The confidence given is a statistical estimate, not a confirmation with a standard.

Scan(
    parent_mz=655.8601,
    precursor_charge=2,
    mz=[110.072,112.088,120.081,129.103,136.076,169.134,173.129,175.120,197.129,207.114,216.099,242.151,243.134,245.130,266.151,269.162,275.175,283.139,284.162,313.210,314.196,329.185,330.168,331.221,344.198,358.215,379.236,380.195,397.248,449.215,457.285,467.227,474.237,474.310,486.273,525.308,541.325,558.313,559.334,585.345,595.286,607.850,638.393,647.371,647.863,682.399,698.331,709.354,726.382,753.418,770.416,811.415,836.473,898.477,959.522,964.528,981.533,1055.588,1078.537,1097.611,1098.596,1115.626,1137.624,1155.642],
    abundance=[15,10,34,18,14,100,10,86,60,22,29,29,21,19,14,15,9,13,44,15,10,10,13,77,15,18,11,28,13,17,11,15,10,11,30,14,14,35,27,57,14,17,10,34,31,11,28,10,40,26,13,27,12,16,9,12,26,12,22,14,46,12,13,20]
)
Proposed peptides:
1) VPFLQPPGQSQL | near certain, 99%
Formula: C61H95N15O17
Cleavages seen: 7 of 11
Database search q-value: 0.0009
Species: Homo sapiens
Measured neutral mass: 1309.706 Da
Order taken from the database: V1-P2, P7-G8, S10-L12
Fragment annotation: 120.081 Imm-F, 169.134 a2, 197.129 b2, 242.151 y2-H2O, 243.134 y2-NH3, 283.139 int(PGQ), 329.185 y3-H2O, 330.168 y3-NH3, 344.198 b3, 358.215 int(PFL), 380.195 int(QPPG), 457.285 b4, 467.227 int(PPGQS), 486.273 int(PFLQ), 585.345 b5, 595.286 int(PPGQSQ), 682.399 b6, 709.354 y7-NH3, 726.382 y7, 836.473 b8, 964.528 b9

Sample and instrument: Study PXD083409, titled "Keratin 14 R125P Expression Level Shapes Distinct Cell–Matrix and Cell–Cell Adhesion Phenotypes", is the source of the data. Source species: Homo sapiens. The study asks how the expression level of the dominant keratin 14 R125P mutation, which causes epidermolysis bullosa simplex, reshapes the adhesome and matrisome. Integrin adhesion complexes were isolated from isogenic human keratinocyte lines expressing defined ratios of wild-type and mutant K14 and quantified by label-free spectral-count proteomics. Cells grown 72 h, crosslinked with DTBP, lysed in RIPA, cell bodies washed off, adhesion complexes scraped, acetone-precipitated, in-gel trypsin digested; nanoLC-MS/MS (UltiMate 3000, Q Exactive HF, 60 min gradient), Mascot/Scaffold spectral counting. Experimental condition: material: integrin adhesion complexes from keratinocytes; time: 72 h culture; extract: DTBP-crosslinked integrin adhesion complex isolation, in-gel trypsin digestion. Digestion: trypsin. Acquired on Q Exactive HF.